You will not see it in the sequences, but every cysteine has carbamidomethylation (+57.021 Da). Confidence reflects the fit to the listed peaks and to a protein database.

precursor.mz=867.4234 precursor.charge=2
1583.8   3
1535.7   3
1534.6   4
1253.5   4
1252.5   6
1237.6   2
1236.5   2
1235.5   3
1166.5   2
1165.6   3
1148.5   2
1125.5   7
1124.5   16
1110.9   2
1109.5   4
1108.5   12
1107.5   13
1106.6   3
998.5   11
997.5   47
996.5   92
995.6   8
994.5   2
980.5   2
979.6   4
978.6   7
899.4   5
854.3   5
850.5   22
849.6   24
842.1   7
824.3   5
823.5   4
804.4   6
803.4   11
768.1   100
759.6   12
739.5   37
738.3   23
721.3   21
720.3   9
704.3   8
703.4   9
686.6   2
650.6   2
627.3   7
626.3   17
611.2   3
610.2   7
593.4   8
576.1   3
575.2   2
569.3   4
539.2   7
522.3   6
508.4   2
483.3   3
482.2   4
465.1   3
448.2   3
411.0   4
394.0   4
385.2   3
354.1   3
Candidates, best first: {"AQGPQQQPGSEGPSYAK(+4)": "very strong"}
PTMs: a SILAC label on K17 | Molecular formula: C73H108[2H]4N22O27 | Protein: Mitochondrial import inner membrane translocase subunit TIM50 (TIMM50, Q3ZCQ8) | Protein positions: 48-64 | Order not shown by the fragments: A1-Q2, G9-E11, P13-S14, Y15-A16
Explained peaks: 385.2 is y3, 569.3 is y5, 626.3 is y6, 899.4 is y9, 996.5 is y10, 1124.5 is y11, 1252.5 is y12, 739.5 is y14(2+), 1534.6 is y15, 768.1 is y15(2+), 354.1 is b4, 482.2 is b5, 610.2 is b6, 738.3 is b7, 1165.6 is b12, 1583.8 is b16, 824.3 is y8-H2O, 978.6 is y10-H2O, 1106.6 is y11-H2O, 1107.5 is y11-NH3, 1235.5 is y12-NH3, 465.1 is b5-NH3, 593.4 is b6-NH3, 720.3 is b7-H2O, 721.3 is b7-NH3, 1148.5 is b12-NH3, 611.2 is b6 M+1, 627.3 is y6 M+1, 979.6 is y10-H2O M+1, 997.5 is y10 M+1, 1125.5 is y11 M+1, 1166.5 is b12 M+1, 1236.5 is y12-NH3 M+1, 1253.5 is y12 M+1, 1535.7 is y15 M+1

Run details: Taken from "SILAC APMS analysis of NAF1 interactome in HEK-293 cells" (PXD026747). Species sampled: Homo sapiens. SILAC (light/medium/heavy) GFP-Trap IP, SDS-PAGE, ten gel slices, in-gel trypsin digestion, nanoLC on LTQ Orbitrap Elite, CID in ion trap. Experimental condition: strain: Flp-In T-REx 293; material: cells; time: 3 h induction. Cleaved with trypsin. These spectra were measured on LTQ Orbitrap Elite. Expect fragment mass errors of up to 0.5 m/z.